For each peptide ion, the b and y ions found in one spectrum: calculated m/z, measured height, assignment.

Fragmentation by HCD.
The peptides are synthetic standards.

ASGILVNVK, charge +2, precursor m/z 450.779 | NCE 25
147.113	45	y1
159.076	445	b2
216.098	109	b3
230.150	16	y4++
246.181	40	y2
286.692	27	y5++
329.182	160	b4
343.234	84	y6++
360.224	169	y3
371.745	22	y7++
415.261	90	y8++
442.266	139	b5
459.293	411	y4
541.334	7	b6
572.377	999	y5
655.377	2	b7
685.461	101	y6
742.482	628	y7
754.446	3	b8
829.514	115	y8

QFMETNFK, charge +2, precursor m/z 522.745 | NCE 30
147.113	328	y1
276.134	74	b2
294.181	308	y2
385.181	131	y6++
408.224	203	y3
509.272	735	y4
638.314	877	y5
769.355	999	y6
916.423	153	y7

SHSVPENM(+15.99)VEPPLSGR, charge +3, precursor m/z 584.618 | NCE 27
175.119	4	y1
225.098	56	b2
232.140	9	y2
254.629	3	b5++
265.158	50	y5++
312.130	18	b3
313.685	366	y6++
319.172	21	y3
376.172	81	b7++
378.206	6	y7++
411.199	110	b4
432.257	12	y4
449.690	568	b8++
499.224	68	b9++
501.258	8	y9++
508.251	7	b5
529.309	107	y5
558.279	8	y10++
563.745	33	b10++
626.362	999	y6
637.294	40	b6
671.327	33	y12++
751.337	129	b7
755.405	261	y7
854.473	107	y8
898.372	168	b8
997.441	44	b9
1001.508	4	y9
1126.483	58	b10

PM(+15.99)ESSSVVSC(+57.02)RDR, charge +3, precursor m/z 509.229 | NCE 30
175.119	137	y1
245.095	168	b2
290.146	12	y2
303.642	10	y4++
374.138	41	b3
489.743	44	y8++
533.259	131	y9++
576.775	332	y10++
635.234	13	b6
641.296	999	y11++
676.284	123	b12++
714.814	612	y12++

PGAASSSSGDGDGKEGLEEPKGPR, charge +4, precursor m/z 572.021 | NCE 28
155.081	593	b2
175.119	31	y1
226.119	639	b3
229.148	11	y4++
272.172	16	y2
277.674	888	y5++
297.156	452	b4
329.193	145	y3
342.195	117	y6++
384.188	177	b5
406.717	41	y7++
413.895	45	y11+++
432.902	578	y12+++
457.288	59	y4
471.244	124	y13+++
490.251	859	y14+++
491.769	197	y9++
528.594	130	y15+++
547.601	316	y16+++
554.341	400	y5
556.291	352	y10++
558.252	152	b7
576.611	397	y17+++
605.622	370	y18+++
620.338	57	y11++
634.633	593	y19+++
645.284	47	b8
648.849	231	y12++
663.643	999	y20+++
680.784	33	b16++
683.383	75	y6
687.322	627	y21+++
702.305	27	b9
706.362	135	y13++
711.001	541	y22+++
730.009	840	y23+++
734.873	334	y14++
792.387	153	y15++
801.848	78	b18++
812.426	57	y7
817.332	189	b10
820.897	320	y16++
864.413	256	y17++
866.369	115	b19++
907.929	175	y18++
951.445	146	y19++
982.532	28	y9
989.381	126	b12
994.961	102	y20++
1030.480	32	y21++

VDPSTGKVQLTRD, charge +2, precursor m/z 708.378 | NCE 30
215.103	28	b2
391.194	12	y3
504.278	24	y4
509.288	31	y9++
552.804	34	y10++
601.330	999	y11++
632.336	44	y5
658.844	90	y12++
731.405	61	y6
784.420	12	b8
859.500	13	y7
916.521	55	y8
1017.569	45	y9
1104.601	27	y10
1201.654	45	y11

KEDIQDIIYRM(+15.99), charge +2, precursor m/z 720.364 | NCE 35
166.053	403	y1
258.145	462	b2
322.154	222	y2
373.172	999	b3
477.739	12	y7++
485.218	401	y3
486.256	308	b4
598.302	417	y4
614.314	124	b5
637.841	148	b10++
711.386	528	y5
729.341	286	b6
826.413	413	y6
842.425	148	b7
954.471	455	y7
955.509	213	b8
1067.555	161	y8
1118.573	709	b9
1182.582	244	y9
1311.625	124	y10

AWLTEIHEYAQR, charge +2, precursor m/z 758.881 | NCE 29
175.119	110	y1
258.124	999	b2
303.178	46	y2
371.208	207	b3
374.215	113	y3
402.193	110	y6++
458.735	81	y7++
472.255	100	b4
523.257	57	y8++
537.278	231	y4
573.781	412	y9++
601.298	111	b5
630.323	545	y10++
666.321	348	y5
714.382	74	b6
723.362	165	y11++
803.379	912	y6
851.441	79	b7
916.464	454	y7
980.484	57	b8
1045.506	357	y8
1143.547	32	b9
1146.554	685	y9
1214.584	24	b10
1259.638	364	y10
1342.643	21	b11

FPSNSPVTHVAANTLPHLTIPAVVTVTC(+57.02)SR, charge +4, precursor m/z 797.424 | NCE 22
175.119	87	y1
245.128	74	b2
262.151	58	y2
362.176	159	y6++
411.711	257	y7++
422.182	244	y3
484.235	59	b9++
523.229	816	y4
533.769	195	b10++
545.290	550	y10++
569.288	112	b11++
604.807	61	b12++
622.298	472	y5
628.664	192	b18+++
661.828	58	b13++
662.346	621	b19+++
700.041	663	b20+++
723.345	930	y6
732.392	93	b21+++
756.071	343	b22+++
768.894	204	b15++
789.094	792	b23+++
822.116	519	b24+++
855.799	366	b25+++
882.495	99	y16++
888.822	97	b26+++
921.482	125	y8
922.504	191	b27+++
981.522	112	y28+++
992.519	77	y9
993.016	118	b19++
1049.558	563	b20++
1061.078	142	y20++
1089.572	999	y10
1110.612	92	y21++
1133.603	242	b22++
1183.137	508	b23++
1232.671	97	b24++

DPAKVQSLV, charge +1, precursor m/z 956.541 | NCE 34
118.086	7	y1
213.087	499	b2
231.170	20	y2
284.124	986	b3
318.202	19	y3
412.219	855	b4
446.261	47	y4
511.287	999	b5
545.329	19	y5
639.346	250	b6
673.424	184	y6
726.378	130	b7
744.461	41	y7
839.462	141	b8
841.514	251	y8

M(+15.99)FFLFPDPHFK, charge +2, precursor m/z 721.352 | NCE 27
147.113	40	y1
294.181	83	y2
295.111	650	b2
370.690	9	y6++
431.240	44	y3
442.180	843	b3
444.224	19	y7++
528.293	999	y4
555.264	251	b4
574.300	12	y9++
643.320	33	y5
647.835	9	y10++
702.332	119	b5
740.373	771	y6
887.441	595	y7
914.412	21	b7
1000.525	449	y8
1147.594	403	y9
1294.662	46	y10

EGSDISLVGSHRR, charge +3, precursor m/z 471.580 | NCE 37
175.119	370	y1
187.071	31	b2
234.643	15	y3++
278.159	22	y4++
306.670	97	y5++
356.204	195	y6++
412.746	220	y7++
456.262	999	y8++
512.804	367	y9++
555.311	47	y4
570.318	152	y10++
612.332	81	y5
613.834	75	y11++
642.344	69	y12++
711.401	55	y6
911.517	22	y8

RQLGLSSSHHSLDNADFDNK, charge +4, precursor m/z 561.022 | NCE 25
147.113	73	y1
228.140	74	b4++
261.156	326	y2
262.129	44	y4++
284.682	23	b5++
285.167	83	b2
319.643	66	y5++
328.198	71	b6++
355.161	46	y6++
376.183	178	y3
397.539	95	b11+++
398.251	39	b3
412.183	43	y7++
435.234	62	b12+++
455.272	511	b4
469.696	18	y8++
473.576	447	b13+++
483.759	47	b9++
511.590	999	b14+++
523.251	566	y4
535.269	409	b15+++
558.577	145	y15+++
568.357	287	b5
573.612	481	b16+++
595.805	262	b11++
638.278	943	y5
638.284	943	y11++
652.347	113	b12++
655.389	44	b6
660.977	71	b18+++
706.813	45	y12++
709.315	254	y6
709.860	461	b13++
750.329	69	y13++
766.882	605	b14++
793.845	174	y14++
802.400	79	b15++
823.358	111	y7
837.361	192	y15++
859.914	115	b16++
938.385	103	y8
966.512	34	b9